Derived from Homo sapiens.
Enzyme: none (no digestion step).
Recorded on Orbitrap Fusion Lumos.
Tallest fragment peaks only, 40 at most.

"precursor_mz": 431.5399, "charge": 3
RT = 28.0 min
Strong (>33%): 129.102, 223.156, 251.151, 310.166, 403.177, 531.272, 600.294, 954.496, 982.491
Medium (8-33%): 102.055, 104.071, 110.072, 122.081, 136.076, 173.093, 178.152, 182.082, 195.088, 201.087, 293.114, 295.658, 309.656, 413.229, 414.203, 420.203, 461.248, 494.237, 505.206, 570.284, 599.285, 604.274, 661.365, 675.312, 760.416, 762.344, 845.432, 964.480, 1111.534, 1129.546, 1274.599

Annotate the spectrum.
[(182.082, "y1+ +Y"), (505.206, "y4+ +GHE"), (604.274, "y5+ +V"), (675.312, "y6+ +A"), (762.344, "y7+ +S"), (403.177, "b3+ +RMD"), (531.272, "b4+ +K"), (309.656, "b5++ +S"), (845.432, "b8+ +AVG"), (982.491, "b9+ +H"), (1111.534, "b10+ +E"), (293.114, "y2-H2O+"), (600.294, "b5-H2O+"), (964.480, "b9-H2O+"), (954.496, "a9+"), (195.088, "internal GH"), (102.055, "imm(E)"), (110.072, "imm(H)"), (136.076, "imm(Y)")]

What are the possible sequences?
RMDKSAVGHEY [99%]